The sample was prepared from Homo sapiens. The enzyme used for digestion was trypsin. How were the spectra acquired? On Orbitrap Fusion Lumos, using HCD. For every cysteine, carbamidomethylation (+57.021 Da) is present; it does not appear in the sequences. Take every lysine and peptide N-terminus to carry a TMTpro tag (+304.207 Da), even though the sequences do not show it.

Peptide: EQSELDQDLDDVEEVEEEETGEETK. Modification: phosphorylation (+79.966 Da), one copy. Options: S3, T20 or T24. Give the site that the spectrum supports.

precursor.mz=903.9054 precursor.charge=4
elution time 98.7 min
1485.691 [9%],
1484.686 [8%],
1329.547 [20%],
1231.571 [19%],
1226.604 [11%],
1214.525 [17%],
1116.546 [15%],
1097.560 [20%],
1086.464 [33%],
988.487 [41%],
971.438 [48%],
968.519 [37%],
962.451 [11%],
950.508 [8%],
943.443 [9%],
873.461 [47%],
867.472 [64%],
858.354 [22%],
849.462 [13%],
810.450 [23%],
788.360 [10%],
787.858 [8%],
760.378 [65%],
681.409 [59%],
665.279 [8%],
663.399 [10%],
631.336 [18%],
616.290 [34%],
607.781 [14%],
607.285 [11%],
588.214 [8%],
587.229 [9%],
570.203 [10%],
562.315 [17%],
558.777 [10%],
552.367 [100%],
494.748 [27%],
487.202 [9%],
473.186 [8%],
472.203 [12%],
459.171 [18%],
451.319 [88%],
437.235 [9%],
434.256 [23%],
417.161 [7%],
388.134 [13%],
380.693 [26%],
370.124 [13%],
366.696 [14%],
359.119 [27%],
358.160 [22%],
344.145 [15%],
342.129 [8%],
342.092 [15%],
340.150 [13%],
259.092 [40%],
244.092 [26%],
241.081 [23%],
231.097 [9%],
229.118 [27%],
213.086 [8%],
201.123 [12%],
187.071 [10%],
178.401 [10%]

S3 is the modified position, so the peptide reads EQS[Phospho]ELDQDLDDVEEVEEEETGEETK. The assignment to S3 agrees with y6 at 968.519, b5 at 971.438 and b6 at 1086.464, while the assignment to T20 does not. y2 at 552.367, y3 at 681.409 and y5 at 867.472: consistent with S3, not with T24.

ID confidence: 99%
Peak identities: int. GE at 187.071 | int. LD-CO at 201.123 | int. ET-H2O at 213.086 | int. LD at 229.118 | int. ET at 231.097 | int. EE-H2O at 241.081 | int. DQ at 244.092 | int. EE at 259.092 | int. ELD-H2O at 340.150 | int. DLD at 344.145 | int. ELD at 358.160 | int. DQD at 359.119 | int. EEE-H2O at 370.124 | int. EEE at 388.134 | int. EETG at 417.161 | b1 at 434.256 | y1 at 451.319 | int. DLDD at 459.171 | int. LDQD at 472.203 | int. DVEE at 473.186 | int. EEVE at 487.202 | y2 at 552.367 | b2 at 562.315 | b3-H3PO4 at 631.336 | y3-H2O at 663.399 | y3 at 681.409 | b4-H3PO4 at 760.378 | y4 at 810.450 | y5-H2O at 849.462 | b4 at 858.354 | y5 at 867.472 | b5-H3PO4 at 873.461 | a5 at 943.443 | y6-H2O at 950.508 | y14-NH3++ at 962.451 | y6 at 968.519 | b5 at 971.438 | b6-H3PO4 at 988.487 | b6 at 1086.464 | y7 at 1097.560 | b7-H3PO4 at 1116.546 | b7 at 1214.525 | y8 at 1226.604 | b8-H3PO4 at 1231.571 | b8 at 1329.547 | y10 at 1484.686 | y10 13C at 1485.691